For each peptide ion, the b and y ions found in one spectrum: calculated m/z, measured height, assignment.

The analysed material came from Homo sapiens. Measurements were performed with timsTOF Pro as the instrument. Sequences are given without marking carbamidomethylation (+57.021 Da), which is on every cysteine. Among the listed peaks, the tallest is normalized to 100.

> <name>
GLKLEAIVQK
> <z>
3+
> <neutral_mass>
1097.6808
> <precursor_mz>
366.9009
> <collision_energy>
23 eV
Peak m/z	Height	annotation
725.456	100.0	b7
612.372	60.5	b6
558.361	95.8	y5
541.334	84.5	b5
412.292	66.2	b4
374.240	12.7	y3

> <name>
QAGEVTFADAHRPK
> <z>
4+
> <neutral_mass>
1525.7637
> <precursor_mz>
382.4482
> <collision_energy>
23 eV
Peak m/z	Height	annotation
941.495	45.4	y8
794.427	58.9	y7
723.390	23.8	y6
642.310	45.4	b12++
608.363	37.8	y5
537.326	38.9	y4
485.235	37.8	b5
471.251	53.5	y8++
400.267	46.5	y3
397.717	44.9	y7++
386.167	61.1	b4
362.198	45.4	y6++
304.685	55.7	y5++
269.166	79.4	y4++
257.124	100.0	b3

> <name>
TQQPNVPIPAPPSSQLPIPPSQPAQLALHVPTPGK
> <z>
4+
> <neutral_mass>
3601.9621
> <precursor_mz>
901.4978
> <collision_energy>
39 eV
Peak m/z	Height	annotation
1328.769	21.6	y13
1279.210	15.0	y25++
1231.716	11.0	y12
1160.679	27.6	y11
1046.563	25.9	b10
975.526	20.6	b9
974.554	28.2	y19++
926.028	15.0	y18++
919.536	8.6	y9
878.473	34.5	b8
869.486	100.0	y17++
848.499	14.6	y8
765.389	9.3	b7
735.415	23.9	y7
668.336	44.8	b6
664.888	33.2	y13++
598.356	16.9	y6
569.268	34.5	b5
516.814	30.2	y10++
499.287	28.6	y5
368.211	43.8	y7++
358.172	29.2	b3
301.187	21.3	y3
230.114	16.3	b2

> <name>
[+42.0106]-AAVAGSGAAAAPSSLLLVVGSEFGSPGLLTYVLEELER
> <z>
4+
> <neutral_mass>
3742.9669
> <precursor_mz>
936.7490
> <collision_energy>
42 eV
Peak m/z	Height	annotation
1151.594	20.6	y9
1050.547	52.7	y8
911.983	46.6	y16++
887.483	46.6	y7
769.384	48.9	b10
766.422	58.0	y13++
698.347	57.3	b9
689.385	57.3	y11++
675.331	50.4	y5
627.310	33.6	b8
556.273	100.0	b7
546.288	36.6	y4
412.219	65.6	b5
355.198	54.2	b4
304.162	28.2	y2
284.160	52.7	b3

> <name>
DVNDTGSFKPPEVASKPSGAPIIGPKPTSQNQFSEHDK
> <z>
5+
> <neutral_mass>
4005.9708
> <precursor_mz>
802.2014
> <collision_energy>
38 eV
Peak m/z	Height	annotation
1544.723	40.5	b15
1295.679	53.2	b26++
1275.651	61.9	y24++
1168.088	78.6	y22++
1004.443	45.2	y8
992.984	72.2	b20++
964.437	22.2	b9
906.947	69.0	y16++
890.400	81.7	y7
850.405	87.3	y15++
762.342	77.0	y6
729.349	38.9	b14++
709.321	81.7	y12++
689.274	68.3	b7
644.296	62.7	b12++
615.273	97.6	y5
610.271	43.7	y10++
545.220	32.5	b5
445.704	100.0	y7++
444.173	89.7	b4
399.199	67.5	y3

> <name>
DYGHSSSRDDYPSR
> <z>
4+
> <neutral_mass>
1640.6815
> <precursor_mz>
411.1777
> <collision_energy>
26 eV
Peak m/z	Height	annotation
1082.486	24.3	y9
1005.402	47.9	b9
752.321	38.6	y6
585.263	100.0	y10++
560.210	42.1	b5
541.747	69.3	y9++
522.267	71.4	y4
503.205	43.6	b9++
498.231	75.7	y8++
359.204	65.0	y3
262.151	74.3	y2

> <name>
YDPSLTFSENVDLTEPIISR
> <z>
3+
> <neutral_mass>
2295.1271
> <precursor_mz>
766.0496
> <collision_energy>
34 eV
Peak m/z	Height	annotation
1253.568	18.5	b11
1154.500	17.5	b10
1043.573	51.7	y9
1009.526	26.5	y18++
928.546	39.8	y8
911.415	19.9	b8
860.941	29.9	y15++
824.383	35.1	b7
815.462	49.3	y7
810.417	65.9	y14++
714.414	42.7	y6
677.314	29.4	b6
585.372	100.0	y5
576.266	37.9	b5
488.319	29.4	y4
464.777	47.9	y8++
463.182	46.4	b4
376.150	35.1	b3
375.235	71.6	y3
293.190	23.7	y5++
279.098	36.0	b2
262.151	46.9	y2

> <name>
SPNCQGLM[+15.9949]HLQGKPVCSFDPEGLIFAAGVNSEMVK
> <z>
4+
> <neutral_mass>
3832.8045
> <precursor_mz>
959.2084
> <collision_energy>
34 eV
Peak m/z	Height	annotation
1378.740	46.6	y13
1285.085	66.9	b23++
1282.567	39.8	b11
1265.656	40.6	y12
1152.572	41.4	y11
1086.985	65.4	b19++
1041.424	31.6	b9
1005.503	53.4	y10
962.480	100.0	y18++
955.937	97.0	b17++
934.466	51.1	y9
863.429	68.4	y8
806.408	36.1	y7
757.330	58.6	b7
718.384	63.9	y14++
707.339	61.7	y6
689.874	53.4	y13++
644.246	30.1	b6
633.332	75.2	y12++
593.296	48.9	y5
587.224	69.9	b5
576.790	85.7	y11++
506.264	55.6	y4
459.166	60.2	b4
377.222	52.6	y3

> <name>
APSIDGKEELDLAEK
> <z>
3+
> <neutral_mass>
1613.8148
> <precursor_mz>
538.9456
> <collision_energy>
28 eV
Peak m/z	Height	annotation
1246.616	13.0	y11
1155.553	3.0	b11
1131.589	16.7	y10
946.473	25.0	y8
927.442	30.3	b9
817.430	36.3	y7
798.399	32.3	b8
772.396	76.7	y14++
723.870	100.0	y13++
688.388	73.0	y6
680.354	60.6	y12++
669.357	38.7	b7
634.822	25.7	b12++
623.812	54.0	y11++
578.280	16.7	b11++
575.304	29.7	y5
566.298	83.3	y10++
541.262	13.7	b6
537.787	53.0	y9++
520.767	20.3	b10++
484.240	24.7	b5
473.740	31.7	y8++
464.225	10.7	b9++
460.277	78.7	y4
369.213	26.0	b4
347.193	62.0	y3
276.155	47.7	y2
256.129	31.7	b3

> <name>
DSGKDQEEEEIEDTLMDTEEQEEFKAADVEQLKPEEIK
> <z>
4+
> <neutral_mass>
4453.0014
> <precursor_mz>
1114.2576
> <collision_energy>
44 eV
Peak m/z	Height	annotation
1368.650	62.5	y23++
1147.439	49.1	b10
1130.571	89.3	y19++
1113.615	52.7	y9
1002.020	94.6	y17++
889.353	61.6	b8
872.978	93.8	y15++
760.311	23.2	b7
743.430	20.5	y6
631.268	85.7	b6
615.335	62.5	y5
503.210	100.0	b5
260.197	53.6	y2

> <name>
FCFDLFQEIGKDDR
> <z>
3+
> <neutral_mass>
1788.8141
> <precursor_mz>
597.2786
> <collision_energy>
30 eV
Peak m/z	Height	annotation
1107.543	52.6	y9
960.474	38.8	y8
832.416	36.8	y7
821.880	46.7	y13++
741.865	100.0	y12++
703.373	19.1	y6
610.817	77.0	y10++
590.289	97.4	y5
416.712	55.9	y7++
405.173	46.0	y3
308.106	84.9	b2

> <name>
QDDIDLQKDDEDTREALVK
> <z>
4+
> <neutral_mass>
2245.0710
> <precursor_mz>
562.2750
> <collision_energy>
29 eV
Peak m/z	Height	annotation
1290.617	8.2	y11
1175.590	6.9	y10
1060.563	10.8	y9
1000.956	9.8	b17++
944.487	12.9	y16++
944.414	10.9	b16++
931.521	14.3	y8
908.895	6.8	b15++
887.945	21.3	y15++
844.374	10.8	b14++
830.431	18.8	y14++
828.373	10.0	b7
816.494	9.3	y7
773.889	16.9	y13++
715.446	4.8	y6
709.860	32.3	y12++
700.315	6.9	b6
658.286	12.5	b11++
645.812	12.9	y11++
588.299	16.8	y10++
587.231	6.0	b5
559.345	8.0	y5
536.251	10.4	b9++
530.785	9.6	y9++
472.204	14.7	b4
466.264	11.2	y8++
430.302	9.7	y4
408.751	100.0	y7++
359.265	11.1	y3
359.120	6.8	b3
358.227	13.2	y6++
246.181	30.9	y2
244.093	14.8	b2